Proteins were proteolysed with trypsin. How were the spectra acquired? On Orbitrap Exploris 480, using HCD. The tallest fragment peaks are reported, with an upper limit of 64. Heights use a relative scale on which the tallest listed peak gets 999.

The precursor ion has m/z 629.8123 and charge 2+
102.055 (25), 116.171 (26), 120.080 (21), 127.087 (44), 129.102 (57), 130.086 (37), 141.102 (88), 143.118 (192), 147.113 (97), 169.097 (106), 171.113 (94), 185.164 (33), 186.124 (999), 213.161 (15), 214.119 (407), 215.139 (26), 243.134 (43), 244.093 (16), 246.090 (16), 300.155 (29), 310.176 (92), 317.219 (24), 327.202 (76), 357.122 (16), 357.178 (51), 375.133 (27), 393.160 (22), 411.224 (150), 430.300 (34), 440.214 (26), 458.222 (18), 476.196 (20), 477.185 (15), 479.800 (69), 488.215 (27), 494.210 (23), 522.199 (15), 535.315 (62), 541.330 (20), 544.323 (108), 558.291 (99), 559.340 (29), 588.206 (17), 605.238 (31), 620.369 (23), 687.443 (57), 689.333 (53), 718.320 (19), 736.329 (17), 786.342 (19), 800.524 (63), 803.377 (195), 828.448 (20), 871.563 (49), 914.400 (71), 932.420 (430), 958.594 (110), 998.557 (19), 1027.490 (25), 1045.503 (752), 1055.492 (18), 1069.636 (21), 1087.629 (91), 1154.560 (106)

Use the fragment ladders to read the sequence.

In neutral form, the 2+ precursor at m/z 629.8123 has a mass of 1257.610 Da.

Series: y; read from: C-terminus; start: water plus a proton (19.018):
y1 147.113: +128.095 = K
y2 310.176: +163.063 = Y
y3 411.224: +101.048 = T
y4 558.291: +147.067 = F
y5 689.333: +131.042 = M
y6 803.377: +114.044 = N
y7 932.420: +129.043 = E
y8 1045.503: +113.083 = L/I
Step from the last y ion to MH+: 213.11 = a gap that may be G + R, or N + V (this step gives no order)

b series | from N-terminus | start H+ (1.007):
b2 214.119: +213.112 = a gap that may be G + R, or N + V (this step gives no order)
b3 327.202: +113.083 = L/I

Putting the steps together: [213.112 Da]LENMFTYK. This is not a full sequence. L = Leu or Ile.

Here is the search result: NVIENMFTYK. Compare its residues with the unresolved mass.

- NV: calculated 213.111, observed 213.112
The peptide's calculated mass is 1257.606 Da.

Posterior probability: 99%
Assignments: 102.055 is immonium E, 120.080 is immonium F, 129.102 is y1-H2O, 130.086 is y1-NH3, 147.113 is y1, 185.164 is internal VI-CO, 186.124 is a2, 213.161 is internal VI, 214.119 is b2, 215.139 is internal IE-CO, 243.134 is internal IE, 244.093 is internal EN, 246.090 is internal NM, 310.176 is y2, 327.202 is b3, 357.122 is internal ENM-H2O, 357.178 is internal IEN, 375.133 is internal ENM, 393.160 is internal NMF, 411.224 is y3, 488.215 is internal IENM, 494.210 is internal NMFT, 522.199 is internal ENMF, 558.291 is y4, 689.333 is y5, 786.342 is y6-NH3, 803.377 is y6, 914.400 is y7-H2O, 932.420 is y7, 1027.490 is y8-H2O, 1045.503 is y8